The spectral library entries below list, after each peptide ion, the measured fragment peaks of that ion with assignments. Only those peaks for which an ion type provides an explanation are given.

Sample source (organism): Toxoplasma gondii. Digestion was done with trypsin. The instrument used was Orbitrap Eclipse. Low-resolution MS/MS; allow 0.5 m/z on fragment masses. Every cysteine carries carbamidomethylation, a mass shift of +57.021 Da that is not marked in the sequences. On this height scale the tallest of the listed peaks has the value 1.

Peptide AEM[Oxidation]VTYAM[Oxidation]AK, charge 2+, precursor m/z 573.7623
[129.12]=0.212 y1-H2O
[147.04]=0.239 y1
[173.15]=0.481 a2
[201.12]=0.478 b2
[218.16]=0.137 y2
[330.21]=0.177 b3-H2O
[348.17]=0.665 b3
[365.24]=0.212 y3
[419.15]=0.126 a4 or y4-NH3
[436.24]=0.322 y4
[599.33]=0.513 y5
[600.35]=0.228 y5 13C
[682.34]=0.106 y6-H2O
[700.40]=1.000 y6
[701.38]=0.478 y6 13C
[799.53]=0.483 y7
[800.47]=0.199 y7 13C
[946.58]=0.190 y8
[947.56]=0.104 y8 13C
Estimated probability: 99%